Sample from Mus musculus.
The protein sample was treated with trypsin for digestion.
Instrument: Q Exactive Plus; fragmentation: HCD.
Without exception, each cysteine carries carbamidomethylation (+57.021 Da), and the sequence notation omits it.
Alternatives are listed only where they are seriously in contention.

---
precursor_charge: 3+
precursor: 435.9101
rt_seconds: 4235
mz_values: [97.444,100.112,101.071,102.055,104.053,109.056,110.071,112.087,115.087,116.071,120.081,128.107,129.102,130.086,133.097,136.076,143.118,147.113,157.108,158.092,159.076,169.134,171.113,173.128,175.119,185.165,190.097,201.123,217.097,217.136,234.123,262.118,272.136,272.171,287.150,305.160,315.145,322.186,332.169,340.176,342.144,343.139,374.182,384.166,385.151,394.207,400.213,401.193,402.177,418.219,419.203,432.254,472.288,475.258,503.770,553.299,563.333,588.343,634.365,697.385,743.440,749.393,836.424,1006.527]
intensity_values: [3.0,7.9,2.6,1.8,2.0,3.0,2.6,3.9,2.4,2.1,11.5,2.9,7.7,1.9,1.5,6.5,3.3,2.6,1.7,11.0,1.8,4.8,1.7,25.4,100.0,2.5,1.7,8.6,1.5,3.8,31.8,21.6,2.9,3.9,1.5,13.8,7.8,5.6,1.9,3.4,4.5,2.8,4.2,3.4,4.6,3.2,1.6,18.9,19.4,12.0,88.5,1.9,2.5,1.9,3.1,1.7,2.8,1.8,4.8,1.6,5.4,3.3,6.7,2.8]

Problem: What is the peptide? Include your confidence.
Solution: TVVGLSDAYKPR
Reliability: secure, 99%

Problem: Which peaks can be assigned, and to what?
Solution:
Imm-R-NH3 112.087
Imm-Y 136.076
y1-H2O 157.108
y1-NH3 158.092
a2 173.128
y1 175.119
b2 201.123
y2 272.171
y8(2+) 475.258
y9(2+) 503.770
y10(2+) 553.299
y4 563.333
y5 634.365
y6 749.393
y7 836.424
y9 1006.527